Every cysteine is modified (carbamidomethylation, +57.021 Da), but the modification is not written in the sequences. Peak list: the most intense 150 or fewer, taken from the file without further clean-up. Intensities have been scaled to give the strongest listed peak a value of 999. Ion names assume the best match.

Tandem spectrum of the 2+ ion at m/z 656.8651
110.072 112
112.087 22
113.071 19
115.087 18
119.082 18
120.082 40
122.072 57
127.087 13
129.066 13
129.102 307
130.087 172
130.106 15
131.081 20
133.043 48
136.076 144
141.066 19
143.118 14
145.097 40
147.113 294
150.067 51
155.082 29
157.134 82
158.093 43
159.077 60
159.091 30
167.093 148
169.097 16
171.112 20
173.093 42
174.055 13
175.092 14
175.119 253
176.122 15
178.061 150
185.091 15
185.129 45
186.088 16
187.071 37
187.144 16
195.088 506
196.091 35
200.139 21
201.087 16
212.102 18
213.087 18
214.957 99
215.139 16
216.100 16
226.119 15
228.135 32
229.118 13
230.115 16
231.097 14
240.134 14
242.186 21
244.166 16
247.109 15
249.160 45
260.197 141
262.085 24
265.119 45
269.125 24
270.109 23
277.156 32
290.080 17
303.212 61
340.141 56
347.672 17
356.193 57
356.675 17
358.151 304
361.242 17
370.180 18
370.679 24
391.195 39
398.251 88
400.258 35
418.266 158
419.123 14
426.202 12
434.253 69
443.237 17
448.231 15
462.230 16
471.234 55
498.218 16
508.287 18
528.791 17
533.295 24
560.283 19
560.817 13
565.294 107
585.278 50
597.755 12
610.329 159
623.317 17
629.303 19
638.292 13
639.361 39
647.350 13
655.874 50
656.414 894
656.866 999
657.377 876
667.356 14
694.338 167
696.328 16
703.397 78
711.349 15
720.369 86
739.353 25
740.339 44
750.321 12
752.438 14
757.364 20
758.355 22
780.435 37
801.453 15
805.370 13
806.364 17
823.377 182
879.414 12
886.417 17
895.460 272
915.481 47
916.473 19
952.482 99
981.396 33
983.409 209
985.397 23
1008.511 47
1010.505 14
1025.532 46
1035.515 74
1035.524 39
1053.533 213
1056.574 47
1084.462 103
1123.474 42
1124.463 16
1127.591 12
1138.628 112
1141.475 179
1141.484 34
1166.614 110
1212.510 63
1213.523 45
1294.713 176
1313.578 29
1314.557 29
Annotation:
- y1 +K, 147.113
- y2 +L, 260.197
- y3 +T, 361.242
- y4 +G, 418.266
- y5 +D, 533.295
- y7 +GI, 703.397
- y9 +PN(deam), 915.481
- b2 +AL, 185.129
- b4 +GR, 398.251
- b6 +PN(deam), 610.329
- b7 +G, 667.356
- b8 +I, 780.435
- b9 +D, 895.460
- b9^2, 448.231
- b10 +G, 952.482
- b11 +T, 1053.533
- b12 +L, 1166.614
- y1-18, 129.102
- y1-17, 130.087
- y2-18, 242.186
- y4-18, 400.258
- b11-18, 1035.524
- a2, 157.134
- a7, 639.361
- a8, 752.438
- a11, 1025.532
- a12, 1138.628
- prec^2, 656.866
- internal PN(deam)G, 270.109
- internal PN(deam)GID, 498.218
- imm. R-17, 112.087
- y1-18 M+1, 130.106
Call: ALGRPN(deam)GIDGTLK [confident, 98%]
Chemical formula: C56H97N17O19; Matched intensity: 34%; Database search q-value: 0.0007; Protein match: Thiamine thiazole synthase, chloroplastic (LOC100841709, I1GTU4); Stretches of unproven order: A1-L2, G3-R4, P5-N6

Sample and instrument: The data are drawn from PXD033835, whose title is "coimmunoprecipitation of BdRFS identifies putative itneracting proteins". Sample source (organism): Brachypodium distachyon. The sample: material: leaf; health: healthy; extract: co-immunoprecipitation eluate, in-gel trypsin digest. Enzyme: trypsin. Recorded on Q Exactive HF. Fragment peaks have been charge-reduced to 1+ wherever their charge could be determined.